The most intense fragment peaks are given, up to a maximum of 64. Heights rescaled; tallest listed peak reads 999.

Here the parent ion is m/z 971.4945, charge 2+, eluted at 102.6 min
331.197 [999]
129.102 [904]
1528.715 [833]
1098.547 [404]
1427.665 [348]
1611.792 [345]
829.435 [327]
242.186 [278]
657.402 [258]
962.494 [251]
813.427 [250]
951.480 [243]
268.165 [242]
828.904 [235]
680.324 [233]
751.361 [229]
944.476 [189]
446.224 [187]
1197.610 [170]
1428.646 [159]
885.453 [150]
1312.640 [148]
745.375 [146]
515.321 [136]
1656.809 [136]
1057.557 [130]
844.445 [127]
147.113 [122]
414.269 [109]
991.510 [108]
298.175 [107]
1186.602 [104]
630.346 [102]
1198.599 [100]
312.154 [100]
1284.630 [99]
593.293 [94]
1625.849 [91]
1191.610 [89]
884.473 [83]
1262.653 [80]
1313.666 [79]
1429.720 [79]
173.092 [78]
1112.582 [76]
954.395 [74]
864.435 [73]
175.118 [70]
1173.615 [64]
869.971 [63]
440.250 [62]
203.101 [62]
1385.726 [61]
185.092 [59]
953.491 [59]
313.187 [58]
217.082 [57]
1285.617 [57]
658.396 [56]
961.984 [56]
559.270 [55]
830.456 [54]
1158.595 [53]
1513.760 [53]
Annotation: 129.102 = y1-H2O, 147.113 = y1, 173.092 = b2, 185.092 = int. PS, 217.082 = int. TD, 242.186 = int. IK, 268.165 = b3-H2O, 313.187 = y3-H2O, 331.197 = y3, 414.269 = b4, 446.224 = y4, 515.321 = b5, 593.293 = y5, 630.346 = b6, 680.324 = y6, 745.375 = b7, 751.361 = y7, 828.904 = y15^2+, 844.445 = b8, 864.435 = y8, 885.453 = y16^2+, 951.480 = y9, 962.494 = precursor-H2O^2+, 991.510 = b9, 1098.547 = y10, 1173.615 = b11-H2O, 1197.610 = y11, 1262.653 = b12, 1312.640 = y12, 1427.665 = y13, 1528.715 = y14, 1611.792 = b15, 1656.809 = y15
Best hit: ATIKTDDVFSIASFDPSK (confident, 99%)
Modifications: none
Mass error: +0.7 ppm
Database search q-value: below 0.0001
Precursor neutral mass: 1940.974 Da

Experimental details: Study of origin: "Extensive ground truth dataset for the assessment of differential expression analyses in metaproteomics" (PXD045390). Proteolysis was carried out with trypsin. The peptide ions were fragmented by HCD; the mass spectrometer was Orbitrap Exploris 480.